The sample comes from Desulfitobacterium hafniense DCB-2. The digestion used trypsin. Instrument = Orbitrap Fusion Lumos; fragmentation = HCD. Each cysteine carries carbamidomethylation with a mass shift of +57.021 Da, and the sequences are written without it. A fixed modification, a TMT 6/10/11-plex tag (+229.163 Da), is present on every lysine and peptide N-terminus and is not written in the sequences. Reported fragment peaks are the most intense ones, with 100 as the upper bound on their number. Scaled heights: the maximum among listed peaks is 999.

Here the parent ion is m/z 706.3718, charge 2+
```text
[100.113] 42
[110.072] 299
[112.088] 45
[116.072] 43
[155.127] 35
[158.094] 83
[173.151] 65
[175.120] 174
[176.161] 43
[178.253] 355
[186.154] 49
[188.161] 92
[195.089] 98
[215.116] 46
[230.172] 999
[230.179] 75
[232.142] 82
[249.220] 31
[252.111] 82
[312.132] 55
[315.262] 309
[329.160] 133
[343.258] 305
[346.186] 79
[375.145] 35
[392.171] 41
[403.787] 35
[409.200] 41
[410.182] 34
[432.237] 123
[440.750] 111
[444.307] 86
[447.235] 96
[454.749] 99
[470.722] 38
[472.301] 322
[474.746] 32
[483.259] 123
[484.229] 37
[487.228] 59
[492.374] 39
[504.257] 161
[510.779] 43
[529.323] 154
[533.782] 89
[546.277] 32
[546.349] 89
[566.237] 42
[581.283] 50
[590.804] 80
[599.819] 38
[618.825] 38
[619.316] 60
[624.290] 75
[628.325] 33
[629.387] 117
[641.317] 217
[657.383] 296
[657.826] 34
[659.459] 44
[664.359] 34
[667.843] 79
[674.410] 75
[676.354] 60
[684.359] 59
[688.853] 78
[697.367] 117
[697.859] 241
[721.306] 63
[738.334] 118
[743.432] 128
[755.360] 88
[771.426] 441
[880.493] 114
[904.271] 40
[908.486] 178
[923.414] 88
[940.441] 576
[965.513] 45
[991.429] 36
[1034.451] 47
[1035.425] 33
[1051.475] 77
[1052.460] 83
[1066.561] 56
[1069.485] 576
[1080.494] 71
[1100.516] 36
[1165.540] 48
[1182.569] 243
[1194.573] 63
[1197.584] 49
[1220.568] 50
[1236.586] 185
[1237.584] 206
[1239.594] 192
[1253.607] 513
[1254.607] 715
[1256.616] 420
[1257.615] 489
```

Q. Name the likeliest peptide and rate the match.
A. IEGQNHGTNGR - confident

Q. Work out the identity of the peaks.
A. y1 at 175.120 | y2 at 232.142 | y3 at 346.186 | y4 at 447.235 | y5 at 504.257 | y6 at 641.317 | y7 at 755.360 | y9 at 940.441 | y9++ at 470.722 | y10 at 1069.485 | b1 at 343.258 | b2 at 472.301 | b3 at 529.323 | b4 at 657.383 | b5 at 771.426 | b6 at 908.486 | b6++ at 454.749 | b7 at 965.513 | b7++ at 483.259 | b8 at 1066.561 | b8++ at 533.782 | b9++ at 590.804 | b10++ at 619.316 | y1-NH3 at 158.094 | y2-NH3 at 215.116 | y3-NH3 at 329.160 | y5-NH3 at 487.228 | y6-NH3 at 624.290 | y7-NH3 at 738.334 | y9-NH3 at 923.414 | y10-H2O at 1051.475 | y10-NH3 at 1052.460 | b7-NH3++ at 474.746 | a1 at 315.262 | a2 at 444.307 | a4 at 629.387 | a5 at 743.432 | a6 at 880.493 | precursor-H2O++ at 697.367 | precursor-NH3++ at 697.859 | int. HG at 195.089 | int. NH at 252.111 | int. NHGT at 410.182 | imm H at 110.072 | imm R-NH3 at 112.088 | whole tag at 230.172

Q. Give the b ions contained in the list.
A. b1, b2, b3, b4, b5, b6, b7, b8, b9 and b10.

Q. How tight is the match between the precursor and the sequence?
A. Theoretical m/z 706.3656; mass error +8.8 ppm.

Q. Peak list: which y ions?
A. y1, y2, y3, y4, y5, y6, y7, y9 and y10.